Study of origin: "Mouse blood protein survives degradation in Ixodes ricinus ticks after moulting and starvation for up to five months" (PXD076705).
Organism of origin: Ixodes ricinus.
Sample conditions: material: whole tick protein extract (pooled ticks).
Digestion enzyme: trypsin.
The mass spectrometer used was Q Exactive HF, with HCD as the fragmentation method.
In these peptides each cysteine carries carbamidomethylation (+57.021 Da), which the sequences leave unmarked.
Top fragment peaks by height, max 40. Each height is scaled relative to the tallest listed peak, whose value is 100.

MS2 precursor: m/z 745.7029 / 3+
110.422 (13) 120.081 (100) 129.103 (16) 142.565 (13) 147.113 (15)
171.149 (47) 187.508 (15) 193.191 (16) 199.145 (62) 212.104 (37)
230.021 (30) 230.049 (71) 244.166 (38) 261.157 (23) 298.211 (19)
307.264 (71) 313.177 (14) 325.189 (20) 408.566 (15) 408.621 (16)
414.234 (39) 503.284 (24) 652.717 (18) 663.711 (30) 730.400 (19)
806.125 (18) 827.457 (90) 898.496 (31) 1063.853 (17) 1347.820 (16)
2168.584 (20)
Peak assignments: y1 at 147.11; y2 at 261.16; y4 at 503.28; y6 at 730.40; y7 at 827.46; y7²⁺ at 414.23; y8 at 898.50; y1-H2O at 129.10; int. PNI at 325.19; imm F at 120.08
Best candidate: FGLDATAVGDEGGFAPNILENK, 90%
Molecular formula: C99H151N25O34; Monoisotopic mass: 2234.0855 Da; Matched intensity: 39%; Bonds covered: 6 of 21; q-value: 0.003; Order not shown by the fragments: F1-F14, N17-I18, L19-E20